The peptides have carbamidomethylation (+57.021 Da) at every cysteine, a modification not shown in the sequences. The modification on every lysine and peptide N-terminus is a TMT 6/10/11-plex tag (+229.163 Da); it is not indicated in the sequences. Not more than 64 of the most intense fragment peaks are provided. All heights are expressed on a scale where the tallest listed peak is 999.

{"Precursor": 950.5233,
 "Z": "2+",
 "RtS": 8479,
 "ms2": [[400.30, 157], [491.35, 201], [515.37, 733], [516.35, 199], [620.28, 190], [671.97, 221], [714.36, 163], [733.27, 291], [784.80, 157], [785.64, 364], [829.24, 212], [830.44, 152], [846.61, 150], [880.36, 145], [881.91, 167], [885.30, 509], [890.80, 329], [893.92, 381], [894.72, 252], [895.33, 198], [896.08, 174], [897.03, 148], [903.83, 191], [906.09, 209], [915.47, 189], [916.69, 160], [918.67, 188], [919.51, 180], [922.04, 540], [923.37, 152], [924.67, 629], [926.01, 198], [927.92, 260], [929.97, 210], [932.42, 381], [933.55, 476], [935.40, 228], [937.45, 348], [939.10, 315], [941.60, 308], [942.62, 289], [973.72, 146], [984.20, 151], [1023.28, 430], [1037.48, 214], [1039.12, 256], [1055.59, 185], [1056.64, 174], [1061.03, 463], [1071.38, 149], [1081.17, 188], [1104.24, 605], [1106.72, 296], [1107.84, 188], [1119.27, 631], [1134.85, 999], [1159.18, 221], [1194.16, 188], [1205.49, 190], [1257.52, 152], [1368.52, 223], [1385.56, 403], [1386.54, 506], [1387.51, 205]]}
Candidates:
#1 AVDQSVLLMRPEAEL, 99%
Modifications: only the fixed ones
Elemental formula: C80[13C]4H143N20[15N]O26S
Matched intensity: 19%
Backbone bonds with an ion: 6 of 14
Species: Bos taurus
Peptide ends: one end was not made by the enzyme
What each peak is:
400.30  b2
515.37  b3
516.35  b3 13C
714.36  y6
885.30  b14(2+)
924.67  b7-18
941.60  precursor-18(2+)
1055.59  b8
1257.52  y11
1385.56  y12

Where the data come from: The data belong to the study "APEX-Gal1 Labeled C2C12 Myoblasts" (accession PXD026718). The biological material was derived from Mus musculus. Recorded for this sample: strain: C2C12; material: myoblast cells; treatment: APEX-galectin-1 proximity labeling; extract: streptavidin enrichment of biotinylated proteins. Enzymatic digestion was performed using trypsin. Fragmentation: CID; instrument: Orbitrap Fusion. Expect fragment mass errors of up to 0.5 m/z.